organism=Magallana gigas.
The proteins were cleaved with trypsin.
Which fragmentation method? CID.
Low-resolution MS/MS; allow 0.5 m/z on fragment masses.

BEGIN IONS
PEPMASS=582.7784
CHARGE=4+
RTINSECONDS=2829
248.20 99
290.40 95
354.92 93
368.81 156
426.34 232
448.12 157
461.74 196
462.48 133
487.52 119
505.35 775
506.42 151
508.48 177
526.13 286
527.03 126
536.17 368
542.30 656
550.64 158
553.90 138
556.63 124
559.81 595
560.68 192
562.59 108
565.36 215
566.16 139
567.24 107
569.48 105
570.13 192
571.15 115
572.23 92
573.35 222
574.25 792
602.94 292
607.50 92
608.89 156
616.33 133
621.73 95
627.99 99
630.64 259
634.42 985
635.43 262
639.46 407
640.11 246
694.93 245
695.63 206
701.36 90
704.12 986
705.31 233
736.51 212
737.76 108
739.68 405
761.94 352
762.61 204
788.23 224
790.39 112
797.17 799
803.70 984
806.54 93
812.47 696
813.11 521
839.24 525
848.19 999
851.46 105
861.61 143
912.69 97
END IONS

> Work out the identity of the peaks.
248.20 y2+; 505.35 y5+; 634.42 y6+; 806.54 y8+; 639.46 y12++; 704.12 y13++; 739.68 y14++; 797.17 y15++; 861.61 y16++; 607.50 b5+; 736.51 b6+; 368.81 b6++; 851.46 b7+; 426.34 b7++; 761.94 b13++; 812.47 b14++; 542.30 b14+++; 848.19 b15++; 912.69 b16++; 616.33 y6-H2O+; 506.42 y5+ 13C; 635.43 y6+ 13C

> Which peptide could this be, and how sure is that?
VQHELEDAEERADTAEGSLTK
Match confidence: confident, 99%

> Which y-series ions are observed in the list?
y2, y5, y6, y8, y12, y13, y14, y15 and y16.

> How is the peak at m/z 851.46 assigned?
It is b7+ at m/z 851.46: the first 7 residues (VQHELED), charge 1+.

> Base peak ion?
Peak m/z 848.19 -> b15++: the first 15 residues (VQHELEDAEERADTA), charge 2+.

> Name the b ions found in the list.
b5, b6, b7, b13, b14, b15 and b16.